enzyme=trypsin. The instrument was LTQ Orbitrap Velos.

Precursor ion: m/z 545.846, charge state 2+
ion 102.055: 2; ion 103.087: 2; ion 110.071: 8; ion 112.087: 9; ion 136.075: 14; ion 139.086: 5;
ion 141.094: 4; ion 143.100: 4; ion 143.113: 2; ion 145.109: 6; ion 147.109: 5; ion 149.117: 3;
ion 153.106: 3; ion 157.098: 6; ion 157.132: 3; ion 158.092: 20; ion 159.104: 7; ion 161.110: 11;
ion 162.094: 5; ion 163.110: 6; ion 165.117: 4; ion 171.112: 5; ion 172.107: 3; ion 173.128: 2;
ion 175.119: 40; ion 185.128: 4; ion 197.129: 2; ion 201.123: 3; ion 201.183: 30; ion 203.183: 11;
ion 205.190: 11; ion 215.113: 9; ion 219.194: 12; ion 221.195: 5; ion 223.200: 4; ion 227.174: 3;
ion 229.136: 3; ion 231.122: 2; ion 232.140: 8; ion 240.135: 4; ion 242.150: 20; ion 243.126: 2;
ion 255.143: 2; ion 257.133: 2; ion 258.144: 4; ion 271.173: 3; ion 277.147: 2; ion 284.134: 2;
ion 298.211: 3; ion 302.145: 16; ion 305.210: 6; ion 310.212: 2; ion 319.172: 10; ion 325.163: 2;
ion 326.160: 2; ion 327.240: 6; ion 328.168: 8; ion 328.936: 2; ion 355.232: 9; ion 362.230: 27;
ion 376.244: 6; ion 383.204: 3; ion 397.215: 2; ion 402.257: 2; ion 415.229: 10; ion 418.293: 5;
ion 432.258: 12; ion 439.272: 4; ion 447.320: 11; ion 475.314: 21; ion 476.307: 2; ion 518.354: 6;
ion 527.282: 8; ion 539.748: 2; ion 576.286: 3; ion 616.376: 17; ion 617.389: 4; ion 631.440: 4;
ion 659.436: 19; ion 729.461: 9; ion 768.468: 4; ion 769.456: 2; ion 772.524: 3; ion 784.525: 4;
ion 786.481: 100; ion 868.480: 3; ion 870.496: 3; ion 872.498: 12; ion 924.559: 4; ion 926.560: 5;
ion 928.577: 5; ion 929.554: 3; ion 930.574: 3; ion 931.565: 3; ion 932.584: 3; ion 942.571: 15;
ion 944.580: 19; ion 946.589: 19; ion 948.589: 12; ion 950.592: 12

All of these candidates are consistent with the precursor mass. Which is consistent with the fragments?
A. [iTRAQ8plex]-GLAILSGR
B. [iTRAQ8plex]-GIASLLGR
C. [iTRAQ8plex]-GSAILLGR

A fits best. A count of matched b and y ions gives 10 for A, 6 for B and 4 for C.

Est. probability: 98%
What each peak is:
112.087 → immonium R-17
158.092 → y1-17
175.119 → y1
215.113 → y2-17
232.140 → y2
240.135 → internal-LSG-18
258.144 → internal-LSG
298.211 → internal-LAI
302.145 → y3-17
305.210 → tag ion
319.172 → y3
362.230 → b1
415.229 → y4-17
432.258 → y4
447.320 → a2
475.314 → b2
518.354 → a3
616.376 → y6
631.440 → a4
659.436 → b4
729.461 → y7
772.524 → b5